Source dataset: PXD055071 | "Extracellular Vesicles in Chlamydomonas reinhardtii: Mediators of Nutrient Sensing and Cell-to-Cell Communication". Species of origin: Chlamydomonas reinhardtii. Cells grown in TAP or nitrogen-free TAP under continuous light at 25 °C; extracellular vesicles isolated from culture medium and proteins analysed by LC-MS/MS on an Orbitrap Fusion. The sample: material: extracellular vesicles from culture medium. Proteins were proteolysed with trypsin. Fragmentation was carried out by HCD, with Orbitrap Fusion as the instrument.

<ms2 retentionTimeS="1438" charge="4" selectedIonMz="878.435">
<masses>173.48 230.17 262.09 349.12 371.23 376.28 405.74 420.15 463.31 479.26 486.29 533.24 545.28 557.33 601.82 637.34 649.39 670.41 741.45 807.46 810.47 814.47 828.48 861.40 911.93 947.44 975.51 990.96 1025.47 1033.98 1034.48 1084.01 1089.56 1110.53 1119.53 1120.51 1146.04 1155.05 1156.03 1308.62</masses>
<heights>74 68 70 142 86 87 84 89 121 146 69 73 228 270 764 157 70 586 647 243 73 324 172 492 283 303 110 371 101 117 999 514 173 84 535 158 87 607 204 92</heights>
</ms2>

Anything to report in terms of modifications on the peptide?
Yes. Mods: a TMT 6/10/11-plex tag on the N-terminus, oxidation on M8, carbamidomethylation on C19, carbamidomethylation on C22 and a TMT 6/10/11-plex tag on K29.

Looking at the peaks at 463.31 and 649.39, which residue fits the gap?
The interval measures 186.08 and matches tryptophan (W), residue mass 186.08.

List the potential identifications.
(+229.16)-GQAAIASM(+15.99)NLAAVSSATPC(+57.02)RPC(+57.02)EDGTWSK(+229.16) 99%

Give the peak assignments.
230.17 (cleaved tag), 262.09 (M(+15.99)N internal), 349.12 (SM(+15.99)N internal), 376.28 (y1), 420.15 (ASM(+15.99)N internal), 463.31 (y2), 486.29 (b3), 557.33 (b4), 649.39 (y3), 670.41 (b5), 741.45 (b6), 807.46 (y5), 810.47 (b7-H2O), 828.48 (b7), 861.40 (y12^2+), 911.93 (y13^2+), 947.44 (y14^2+), 975.51 (b8), 990.96 (y15^2+), 1025.47 (y16-H2O^2+), 1034.48 (y16^2+), 1084.01 (y17^2+), 1089.56 (b9), 1110.53 (y18-H2O^2+), 1119.53 (y18^2+), 1146.04 (y19-H2O^2+), 1155.05 (y19^2+), 1308.62 (y9)

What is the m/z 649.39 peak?
m/z 649.39 is identified as y3, representing the last 3 residues (WSK), charge 1+.

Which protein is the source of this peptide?
Tyrosine-protein kinase ephrin type A/B receptor-like domain-containing protein (CHLRE_16g650600v5, A8J9H7), residues 1371 to 1399.

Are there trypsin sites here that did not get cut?
No, none.

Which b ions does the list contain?
b3, b4, b5, b6, b7, b8 and b9.